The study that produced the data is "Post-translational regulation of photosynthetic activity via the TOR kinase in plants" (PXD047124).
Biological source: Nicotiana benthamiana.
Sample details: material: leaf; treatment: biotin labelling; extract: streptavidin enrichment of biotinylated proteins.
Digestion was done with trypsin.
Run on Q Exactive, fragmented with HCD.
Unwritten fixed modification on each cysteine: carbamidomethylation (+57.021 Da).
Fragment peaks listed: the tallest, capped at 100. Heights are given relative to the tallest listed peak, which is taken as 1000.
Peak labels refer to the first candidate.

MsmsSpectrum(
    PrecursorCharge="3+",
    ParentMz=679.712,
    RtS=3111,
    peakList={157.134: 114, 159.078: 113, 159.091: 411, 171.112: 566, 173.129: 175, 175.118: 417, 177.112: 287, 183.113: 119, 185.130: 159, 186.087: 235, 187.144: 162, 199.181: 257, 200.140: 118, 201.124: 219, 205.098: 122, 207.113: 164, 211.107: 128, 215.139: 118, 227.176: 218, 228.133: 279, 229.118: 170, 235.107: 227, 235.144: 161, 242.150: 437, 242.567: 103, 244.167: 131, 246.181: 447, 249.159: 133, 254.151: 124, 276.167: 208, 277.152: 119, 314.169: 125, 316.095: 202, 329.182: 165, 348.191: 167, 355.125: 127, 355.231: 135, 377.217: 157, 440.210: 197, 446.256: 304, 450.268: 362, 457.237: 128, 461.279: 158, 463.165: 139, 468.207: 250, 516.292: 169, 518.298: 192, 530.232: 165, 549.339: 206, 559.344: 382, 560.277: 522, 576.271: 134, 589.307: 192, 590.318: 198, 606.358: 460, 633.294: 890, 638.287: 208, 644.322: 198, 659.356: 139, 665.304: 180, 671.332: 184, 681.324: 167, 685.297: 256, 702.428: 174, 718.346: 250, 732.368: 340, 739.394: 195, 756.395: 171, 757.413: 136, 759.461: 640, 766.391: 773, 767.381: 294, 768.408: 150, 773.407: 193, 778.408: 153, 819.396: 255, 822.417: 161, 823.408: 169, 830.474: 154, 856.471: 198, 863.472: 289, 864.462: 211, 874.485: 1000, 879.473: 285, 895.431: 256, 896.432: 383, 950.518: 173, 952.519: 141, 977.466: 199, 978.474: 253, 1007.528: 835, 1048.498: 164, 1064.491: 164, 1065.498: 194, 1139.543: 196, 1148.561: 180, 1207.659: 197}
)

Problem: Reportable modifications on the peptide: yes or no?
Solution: No modifications to list.

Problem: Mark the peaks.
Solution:
246.18 → y2 +VK
450.27 → y4 +GF
549.34 → y5 +V
606.36 → y6 +G
766.39 → y7 +C
879.47 → y8 +I
950.52 → y9 +A
1007.53 → y10 +G
1207.66 → y12 +SL
171.11 → b2 +AV
242.15 → b3 +A
518.30 → b5 +YI
702.43 → b7 +IA
830.47 → b8 +Q
659.36 → y13-H2O(2+)
348.19 → int AYI
355.23 → int LGAI

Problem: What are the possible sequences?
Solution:
  AVAYIIAQSLGAICGVGFVK (near certain, 99%)
Apparently also in the isolation window: INTQWLLTSGTTEANAWK/3 at m/z 678.68, with b2 228.13, b3 329.18, b4 457.24, y5 589.31, y6 718.35, y7 819.40, y9 977.47